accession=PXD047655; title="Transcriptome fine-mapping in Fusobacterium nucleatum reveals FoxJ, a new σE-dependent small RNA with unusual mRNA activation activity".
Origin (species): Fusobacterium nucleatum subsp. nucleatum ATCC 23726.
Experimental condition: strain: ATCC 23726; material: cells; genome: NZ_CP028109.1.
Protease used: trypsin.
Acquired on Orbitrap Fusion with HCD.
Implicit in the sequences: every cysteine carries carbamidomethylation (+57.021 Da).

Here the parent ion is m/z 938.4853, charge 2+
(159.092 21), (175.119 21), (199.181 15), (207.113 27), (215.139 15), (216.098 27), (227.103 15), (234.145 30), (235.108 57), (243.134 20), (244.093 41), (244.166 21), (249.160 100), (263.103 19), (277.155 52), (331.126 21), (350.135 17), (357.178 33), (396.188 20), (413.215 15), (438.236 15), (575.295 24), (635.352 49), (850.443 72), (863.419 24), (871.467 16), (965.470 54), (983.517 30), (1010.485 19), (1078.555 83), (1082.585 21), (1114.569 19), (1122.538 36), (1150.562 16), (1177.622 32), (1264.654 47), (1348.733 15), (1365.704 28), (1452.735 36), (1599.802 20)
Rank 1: YIFSTSVLDNTPLSYR
Confidence: highly likely
Elemental formula: C86H130N20O27 | Mass error: +7.8 ppm | Bonds covered: 10 of 15 | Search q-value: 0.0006 | Protein: Site-specific recombinase, phage integrase family (HMPREF0397_1317, D5RDN2) | Protein positions: 245-260 | Organism: Fusobacterium nucleatum | Measured neutral mass: 1874.956 Da | Order not shown by the fragments: Y1-I2, N10-T11, P12-Y15
Fragment assignments: {"a2": 249.160, "y9": 1078.555, "y7": 850.443, "int. FS": 235.108, "y8": 965.470, "b2": 277.155, "y5": 635.352, "y11": 1264.654, "y13": 1452.735, "y10": 1177.622, "y12": 1365.704, "int. NT": 216.098, "int. FS-CO": 207.113, "y1": 175.119, "int. DNT": 331.126, "y14": 1599.802}